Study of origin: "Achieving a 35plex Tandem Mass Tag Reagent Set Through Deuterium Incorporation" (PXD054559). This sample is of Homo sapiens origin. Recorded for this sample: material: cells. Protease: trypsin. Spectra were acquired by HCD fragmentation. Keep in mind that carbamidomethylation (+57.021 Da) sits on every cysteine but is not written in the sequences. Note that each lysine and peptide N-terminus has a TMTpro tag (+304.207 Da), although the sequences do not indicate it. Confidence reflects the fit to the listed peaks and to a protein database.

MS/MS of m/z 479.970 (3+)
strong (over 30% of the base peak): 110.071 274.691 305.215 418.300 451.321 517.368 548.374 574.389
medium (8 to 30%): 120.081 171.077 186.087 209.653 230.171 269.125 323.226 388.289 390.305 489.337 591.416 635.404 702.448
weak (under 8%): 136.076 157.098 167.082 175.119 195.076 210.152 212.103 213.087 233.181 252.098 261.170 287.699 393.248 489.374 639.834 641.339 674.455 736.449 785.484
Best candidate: LVGQTSPK, 0.99
Elemental formula: C52[13C]14H114N12[15N]4O18
Calculated monoisotopic mass: 1436.8848 Da
Intensity explained: 68%
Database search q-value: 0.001
From protein: Nucleolar protein 58 (NOP58, Q9Y2X3)
Residues: 346-353
Organism: Homo sapiens
Precursor neutral mass: 1436.888 Da
Specificity: one end was not made by the enzyme
Order taken from the database: none
Ion assignments:
y1	451.32
y2	548.37
y2 2+	274.69
y3	635.40
y4	736.45
b1	418.30
b2	517.37
b3	574.39
b4	702.45
b5-H2O	785.48
a1	390.31
a2	489.37
a4	674.46
int. VG	157.10
int. GQ	186.09
whole tag	305.22